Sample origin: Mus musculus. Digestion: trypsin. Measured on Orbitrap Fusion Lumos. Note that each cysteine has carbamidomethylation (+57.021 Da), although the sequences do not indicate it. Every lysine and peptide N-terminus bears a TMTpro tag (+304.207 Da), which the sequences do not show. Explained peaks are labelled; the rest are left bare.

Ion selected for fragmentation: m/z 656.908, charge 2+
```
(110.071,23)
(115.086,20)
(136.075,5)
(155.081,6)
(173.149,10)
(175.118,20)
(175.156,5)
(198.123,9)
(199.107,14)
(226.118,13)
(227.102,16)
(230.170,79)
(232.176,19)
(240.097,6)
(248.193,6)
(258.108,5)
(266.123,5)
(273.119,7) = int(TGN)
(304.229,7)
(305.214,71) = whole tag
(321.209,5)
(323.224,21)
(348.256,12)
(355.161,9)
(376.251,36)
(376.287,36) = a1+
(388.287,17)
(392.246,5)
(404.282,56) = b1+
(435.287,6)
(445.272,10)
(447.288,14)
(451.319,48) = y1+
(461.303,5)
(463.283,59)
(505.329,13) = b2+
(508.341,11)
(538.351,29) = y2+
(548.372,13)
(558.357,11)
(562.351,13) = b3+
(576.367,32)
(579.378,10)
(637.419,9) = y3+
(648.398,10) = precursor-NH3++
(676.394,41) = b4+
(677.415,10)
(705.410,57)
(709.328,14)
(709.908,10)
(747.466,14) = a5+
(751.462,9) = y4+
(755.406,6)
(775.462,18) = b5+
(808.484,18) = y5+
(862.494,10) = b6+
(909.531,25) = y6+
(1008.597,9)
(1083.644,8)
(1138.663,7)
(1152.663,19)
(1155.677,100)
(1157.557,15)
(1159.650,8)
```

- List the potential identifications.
  VTGNVSK [confident]

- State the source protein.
  Replication factor C subunit 1 (Rfc1, P35601), residues 434 to 440.

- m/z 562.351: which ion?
  The signal at m/z 562.351 corresponds to b3+, namely the first 3 residues (VTG), charge 1+.

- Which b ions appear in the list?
  b1, b2, b3, b4, b5 and b6.